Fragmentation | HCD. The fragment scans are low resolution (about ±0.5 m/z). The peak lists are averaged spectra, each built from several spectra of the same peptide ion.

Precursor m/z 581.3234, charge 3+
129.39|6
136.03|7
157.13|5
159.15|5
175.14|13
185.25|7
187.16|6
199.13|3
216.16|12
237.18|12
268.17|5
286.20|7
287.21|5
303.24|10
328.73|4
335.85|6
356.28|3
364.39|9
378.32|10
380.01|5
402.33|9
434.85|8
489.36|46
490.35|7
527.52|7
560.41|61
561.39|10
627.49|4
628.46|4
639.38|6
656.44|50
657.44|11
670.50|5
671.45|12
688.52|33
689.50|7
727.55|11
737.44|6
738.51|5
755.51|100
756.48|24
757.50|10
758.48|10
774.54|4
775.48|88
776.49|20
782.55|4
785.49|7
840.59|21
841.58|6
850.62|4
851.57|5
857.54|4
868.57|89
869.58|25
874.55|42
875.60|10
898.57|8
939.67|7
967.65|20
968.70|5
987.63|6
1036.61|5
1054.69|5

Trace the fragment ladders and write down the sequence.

Charge 3+ and m/z 581.3234 put the neutral mass of the precursor at 1740.948 Da.

y ions: C-terminus first, starting mass water plus a proton (19.018):
y1 175.14: +156.12 = R
y2 303.24: +128.10 = K/Q
y3 402.33: +99.09 = V
y4 489.36: +87.03 = S
y5 560.41: +71.05 = A
y6 688.52: +128.11 = K/Q
y7 775.48: +86.96 = S
y8 874.55: +99.07 = V
y9 987.63: +113.08 = L/I
What remains between the final y ion and the whole peptide (MH+)? 754.33 = an unresolved gap

Series: b; read from: N-terminus; start: a proton (1.007):
b ion 527.52: +526.51 = an unresolved gap
b ion 656.44: +128.92 = E
b ion 755.51: +99.07 = V
b ion 868.57: +113.06 = L/I
b ion 967.65: +99.08 = V
b ion 1054.69: +87.04 = S

Sequence with mass gaps: (526.51 Da)EVLVS(K/Q)ASV(K/Q)R. I and L are not distinguished.

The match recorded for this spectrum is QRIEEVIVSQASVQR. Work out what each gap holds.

Gap 526.51 -> QRIE (526.286)
Calculated mass 1740.948 Da; observed 1740.948 Da.

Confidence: 99%
Assignments: 175.14 (y(1)), 303.24 (y(2)), 402.33 (y(3)), 489.36 (y(4)), 560.41 (y(5)), 688.52 (y(6)), 775.48 (y(7)), 874.55 (y(8)), 987.63 (y(9)), 527.52 (b(4)), 656.44 (b(5)), 328.73 (b(5)^2), 755.51 (b(6)), 378.32 (b(6)^2), 868.57 (b(7)), 434.85 (b(7)^2), 967.65 (b(8)), 1054.69 (b(9)), 627.49 (b(11)^2), 286.20 (y(2)-17), 670.50 (y(6)-18), 857.54 (y(8)-17), 268.17 (b(2)-17), 639.38 (b(5)-17), 737.44 (b(6)-18), 850.62 (b(7)-18), 851.57 (b(7)-17), 1036.61 (b(9)-18), 628.46 (a(5)), 727.55 (a(6)), 840.59 (a(7)), 490.35 (y(4)+i), 561.39 (y(5)+i), 657.44 (b(5)+i), 689.50 (y(6)+i), 756.48 (b(6)+i), 776.49 (y(7)+i), 869.58 (b(7)+i), 875.60 (y(8)+i), 968.70 (b(8)+i)